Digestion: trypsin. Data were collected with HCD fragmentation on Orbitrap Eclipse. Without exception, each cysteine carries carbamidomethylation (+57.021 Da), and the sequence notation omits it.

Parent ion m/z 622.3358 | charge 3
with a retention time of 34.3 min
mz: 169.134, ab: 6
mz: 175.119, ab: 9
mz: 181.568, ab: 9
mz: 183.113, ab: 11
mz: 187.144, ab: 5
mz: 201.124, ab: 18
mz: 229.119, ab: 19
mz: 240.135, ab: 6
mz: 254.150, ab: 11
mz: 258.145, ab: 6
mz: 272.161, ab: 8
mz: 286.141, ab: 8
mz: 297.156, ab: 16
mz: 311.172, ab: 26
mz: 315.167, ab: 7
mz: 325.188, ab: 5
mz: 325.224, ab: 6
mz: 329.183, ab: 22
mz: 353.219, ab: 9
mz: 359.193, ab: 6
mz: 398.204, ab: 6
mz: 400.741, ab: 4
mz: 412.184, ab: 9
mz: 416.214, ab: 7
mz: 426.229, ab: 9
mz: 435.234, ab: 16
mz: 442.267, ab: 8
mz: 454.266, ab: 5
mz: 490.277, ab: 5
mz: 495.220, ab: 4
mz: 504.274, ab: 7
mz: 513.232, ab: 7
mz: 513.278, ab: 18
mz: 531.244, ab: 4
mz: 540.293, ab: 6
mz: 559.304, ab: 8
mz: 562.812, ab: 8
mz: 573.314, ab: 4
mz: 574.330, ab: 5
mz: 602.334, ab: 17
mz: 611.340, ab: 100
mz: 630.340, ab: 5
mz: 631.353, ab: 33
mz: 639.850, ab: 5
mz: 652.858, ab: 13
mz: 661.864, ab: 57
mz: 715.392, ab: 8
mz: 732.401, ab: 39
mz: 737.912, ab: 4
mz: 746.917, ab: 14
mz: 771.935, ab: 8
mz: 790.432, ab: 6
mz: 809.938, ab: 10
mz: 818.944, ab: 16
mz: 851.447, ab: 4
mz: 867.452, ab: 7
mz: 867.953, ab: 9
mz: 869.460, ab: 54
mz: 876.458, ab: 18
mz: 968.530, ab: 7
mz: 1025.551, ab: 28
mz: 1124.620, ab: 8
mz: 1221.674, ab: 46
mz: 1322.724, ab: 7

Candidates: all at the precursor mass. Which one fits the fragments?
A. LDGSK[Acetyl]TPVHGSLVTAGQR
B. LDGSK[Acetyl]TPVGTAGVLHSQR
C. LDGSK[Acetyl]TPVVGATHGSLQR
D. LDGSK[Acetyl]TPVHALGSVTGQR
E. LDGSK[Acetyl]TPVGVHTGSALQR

Choice E (LDGSK[Acetyl]TPVGVHTGSALQR).

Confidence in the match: very strong, 99%
Explained peaks: 611.340 (y12²⁺); 661.864 (y13²⁺); 869.460 (y8); 1221.674 (y12); 732.401 (y7); 631.353 (y6); 1025.551 (y10); 329.183 (int. GSAL); 229.119 (b2); 876.458 (y17²⁺); 513.278 (y10²⁺); 201.124 (a2); 602.334 (y12-H2O²⁺); 818.944 (y16²⁺); 297.156 (int. GSK[Acetyl]-H2O); 435.234 (y8²⁺); 746.917 (y14²⁺); 652.858 (y13-H2O²⁺); 254.150 (int. PVG); 809.938 (y16-H2O²⁺); 867.953 (y17-H2O²⁺ isotope); 426.229 (y8-H2O²⁺); 353.219 (int. PVGV); 175.119 (y1); 1124.620 (y11); 272.161 (int. K[Acetyl]T); 562.812 (y11²⁺); 286.141 (b3); 867.452 (y17-H2O²⁺); 968.530 (y9); 1322.724 (y13); 315.167 (int. GSK[Acetyl]); 416.214 (int. GSK[Acetyl]T); 504.274 (y10-H2O²⁺); 258.145 (a3); 359.193 (int. SK[Acetyl]T); 790.432 (y15²⁺); 490.277 (int. PVGVH); 574.330 (y5); 851.447 (y8-H2O); 737.912 (y14-H2O²⁺)